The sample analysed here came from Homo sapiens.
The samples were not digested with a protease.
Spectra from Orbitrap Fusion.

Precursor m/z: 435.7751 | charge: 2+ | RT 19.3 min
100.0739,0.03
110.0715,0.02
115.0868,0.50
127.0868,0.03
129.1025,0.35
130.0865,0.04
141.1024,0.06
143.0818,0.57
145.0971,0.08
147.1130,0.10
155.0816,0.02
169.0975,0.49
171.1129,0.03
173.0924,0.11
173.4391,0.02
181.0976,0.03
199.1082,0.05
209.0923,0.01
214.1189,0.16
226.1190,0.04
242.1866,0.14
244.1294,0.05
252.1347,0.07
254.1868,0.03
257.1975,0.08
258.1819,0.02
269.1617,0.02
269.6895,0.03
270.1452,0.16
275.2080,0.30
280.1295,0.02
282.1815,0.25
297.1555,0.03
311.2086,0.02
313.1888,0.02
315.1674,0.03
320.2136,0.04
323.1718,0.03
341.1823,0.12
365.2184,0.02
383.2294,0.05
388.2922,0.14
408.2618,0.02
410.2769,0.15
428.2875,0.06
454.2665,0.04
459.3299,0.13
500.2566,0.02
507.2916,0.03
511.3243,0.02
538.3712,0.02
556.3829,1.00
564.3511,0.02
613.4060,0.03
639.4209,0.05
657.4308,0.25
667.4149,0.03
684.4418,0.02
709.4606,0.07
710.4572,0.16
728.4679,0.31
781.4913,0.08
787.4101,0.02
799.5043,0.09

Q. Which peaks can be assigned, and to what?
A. 147.1130 = y1, 275.2080 = y2, 388.2922 = y3, 459.3299 = y4, 556.3829 = y5, 657.4308 = y6, 728.4679 = y7, 799.5043 = y8, 143.0818 = b2, 214.1189 = b3, 315.1674 = b4, 129.1025 = y1-H2O, 130.0865 = y1-NH3, 257.1975 = y2-H2O, 258.1819 = y2-NH3, 639.4209 = y6-H2O, 320.2136 = y6-H2O^2, 710.4572 = y7-H2O, 781.4913 = y8-H2O, 297.1555 = b4-H2O, 115.0868 = a2, 141.1024 = internal PA-CO, 145.0971 = internal AT-CO, 155.0816 = internal AT-H2O, 169.0975 = internal PA, 171.1129 = internal TP-CO, 173.0924 = internal AT, 181.0976 = internal TP-H2O, 199.1082 = internal TP, 226.1190 = internal AAT-H2O, 242.1866 = internal IK, 244.1294 = internal AAT, 252.1347 = internal ATP-H2O, 270.1452 = internal ATP, 282.1815 = internal PAI, 341.1823 = internal AATP, 383.2294 = internal TPAI, 410.2769 = internal PAIK

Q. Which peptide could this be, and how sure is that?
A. AAATPAIKK
Confidence in the match: 99%

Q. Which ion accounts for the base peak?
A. The peak at m/z 556.3829 is assigned to y5, which represents the last 5 residues (PAIKK), charge 1+.

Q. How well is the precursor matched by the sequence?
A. Error in ppm: +2.5 (calculated m/z 435.7740).